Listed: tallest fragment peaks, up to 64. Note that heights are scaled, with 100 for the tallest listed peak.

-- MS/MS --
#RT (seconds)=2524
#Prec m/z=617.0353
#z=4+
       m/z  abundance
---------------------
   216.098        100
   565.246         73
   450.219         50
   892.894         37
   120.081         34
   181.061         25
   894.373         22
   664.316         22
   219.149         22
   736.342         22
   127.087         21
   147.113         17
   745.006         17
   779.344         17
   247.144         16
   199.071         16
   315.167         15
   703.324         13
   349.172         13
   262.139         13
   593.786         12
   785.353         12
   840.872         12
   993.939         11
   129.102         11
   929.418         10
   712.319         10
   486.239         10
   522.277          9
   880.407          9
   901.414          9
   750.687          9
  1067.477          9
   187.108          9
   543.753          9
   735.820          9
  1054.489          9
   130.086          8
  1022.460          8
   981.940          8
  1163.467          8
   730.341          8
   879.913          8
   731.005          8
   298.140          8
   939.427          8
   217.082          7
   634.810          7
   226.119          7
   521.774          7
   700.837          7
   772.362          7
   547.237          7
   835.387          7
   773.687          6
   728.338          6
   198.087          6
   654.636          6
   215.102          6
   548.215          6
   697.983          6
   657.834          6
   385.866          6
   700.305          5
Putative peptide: SQVFESTRHNVDK[Carbamyl]DDVDTSDK
ID confidence: probable, 90%
Mass error: +0.8 ppm
Share of listed intensity explained: 67%
Organism: Trichoplusia ni
Peak identities:
m/z 147.113: y1
m/z 262.139: y2
m/z 349.172: y3
m/z 450.219: y4
m/z 565.246: y5
m/z 664.316: y6
m/z 894.373: y8
m/z 750.687: y19+++
m/z 216.098: b2
m/z 315.167: b3
m/z 593.786: b10++
m/z 700.837: b12++
m/z 901.414: b15++
m/z 773.687: b20+++
m/z 129.102: y1-H2O
m/z 130.086: y1-NH3
m/z 547.237: y5-H2O
m/z 548.215: y5-NH3
m/z 1163.467: y10-NH3
m/z 929.418: y16-NH3++
m/z 993.939: y17-NH3++
m/z 1067.477: y18-NH3++
m/z 198.087: b2-H2O
m/z 199.071: b2-NH3
m/z 298.140: b3-NH3
m/z 634.810: b11-NH3++
m/z 835.387: b14-NH3++
m/z 892.894: b15-NH3++
m/z 187.108: internal-VD-CO
m/z 215.102: internal-VD
m/z 217.082: internal-ES
m/z 219.149: internal-VF-CO
m/z 247.144: internal-VF
m/z 120.081: imm(F)

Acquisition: The sample was prepared from Trichoplusia ni. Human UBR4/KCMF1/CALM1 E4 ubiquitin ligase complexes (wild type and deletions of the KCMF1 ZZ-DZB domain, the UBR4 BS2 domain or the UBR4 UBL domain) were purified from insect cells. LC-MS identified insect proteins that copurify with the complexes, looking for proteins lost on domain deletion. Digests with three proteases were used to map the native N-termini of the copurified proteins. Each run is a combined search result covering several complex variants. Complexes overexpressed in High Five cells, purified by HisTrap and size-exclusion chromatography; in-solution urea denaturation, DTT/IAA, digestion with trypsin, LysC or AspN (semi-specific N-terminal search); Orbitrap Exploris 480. Proteins were subjected to digestion with trypsin. MS instrument: Orbitrap Exploris 480 | fragmentation: HCD.